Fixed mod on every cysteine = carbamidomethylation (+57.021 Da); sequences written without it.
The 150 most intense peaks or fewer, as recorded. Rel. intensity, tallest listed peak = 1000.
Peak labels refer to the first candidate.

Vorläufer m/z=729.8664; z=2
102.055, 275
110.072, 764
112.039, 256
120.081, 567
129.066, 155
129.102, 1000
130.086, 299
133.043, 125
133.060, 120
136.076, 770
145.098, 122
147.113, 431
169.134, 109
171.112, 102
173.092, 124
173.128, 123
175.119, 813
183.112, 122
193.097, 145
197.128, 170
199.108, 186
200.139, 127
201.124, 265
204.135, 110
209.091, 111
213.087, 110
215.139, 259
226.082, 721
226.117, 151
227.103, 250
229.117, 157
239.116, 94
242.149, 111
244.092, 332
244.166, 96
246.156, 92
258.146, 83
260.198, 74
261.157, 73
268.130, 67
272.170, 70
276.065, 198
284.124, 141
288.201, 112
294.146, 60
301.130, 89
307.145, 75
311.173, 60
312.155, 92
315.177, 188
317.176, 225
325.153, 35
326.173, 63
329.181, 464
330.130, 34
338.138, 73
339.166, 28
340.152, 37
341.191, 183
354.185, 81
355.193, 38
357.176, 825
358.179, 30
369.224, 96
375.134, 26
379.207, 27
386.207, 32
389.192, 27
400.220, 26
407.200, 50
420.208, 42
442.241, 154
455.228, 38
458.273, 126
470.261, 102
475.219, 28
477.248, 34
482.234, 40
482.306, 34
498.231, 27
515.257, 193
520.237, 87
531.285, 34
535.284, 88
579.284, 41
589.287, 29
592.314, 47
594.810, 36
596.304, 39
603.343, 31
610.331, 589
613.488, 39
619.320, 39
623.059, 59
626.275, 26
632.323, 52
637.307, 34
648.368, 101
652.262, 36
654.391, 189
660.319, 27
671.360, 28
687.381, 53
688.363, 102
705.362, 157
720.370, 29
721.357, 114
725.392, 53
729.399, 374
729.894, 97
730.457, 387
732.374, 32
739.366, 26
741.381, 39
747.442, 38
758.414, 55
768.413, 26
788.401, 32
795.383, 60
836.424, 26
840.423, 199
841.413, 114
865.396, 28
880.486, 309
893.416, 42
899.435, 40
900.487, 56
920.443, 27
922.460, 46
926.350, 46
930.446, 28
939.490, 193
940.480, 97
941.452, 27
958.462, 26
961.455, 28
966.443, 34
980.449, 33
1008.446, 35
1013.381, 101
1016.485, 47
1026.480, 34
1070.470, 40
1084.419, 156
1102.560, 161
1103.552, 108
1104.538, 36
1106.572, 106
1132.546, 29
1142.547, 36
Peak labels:
147.113  y1 +K
204.135  y2 +G
341.191  y3 +H
442.241  y4 +T
610.331  y6 +PA
739.366  y7 +E
840.423  y8 +T
939.490  y9 +V
1102.560  y10 +Y
244.092  b2 +(ac)-SN
357.176  b3 +I
520.237  b4 +Y
129.102  y1-H2O
130.086  y1-NH3
592.314  y6-H2O
922.460  y9-NH3
226.082  b2-H2O
339.166  b3-H2O
340.152  b3-NH3
102.055  a1
329.181  a3
721.357  p-NH3^2
110.072  imm H
136.076  imm Y
358.179  b3 iso1
Rank 1: (ac)-SNIYVTEPATHGK [very high, 99%]
Modified residues: acetylation on the N-terminus
Formula: C64H99N17O22
Precursor mass error: +2.2 ppm
Share of listed intensity explained: 39%
Cleavages seen: 10 of 12
Species: Schistosoma mansoni
Neutral mass: 1457.718 Da
Order not fixed by the main ion series: S1-N2, P8-A9

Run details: The sample originates from Schistosoma mansoni. Recorded for this sample: material: male head; time: adult, 45 days after mouse infection; sex: male. Peptides were generated by digestion with trypsin.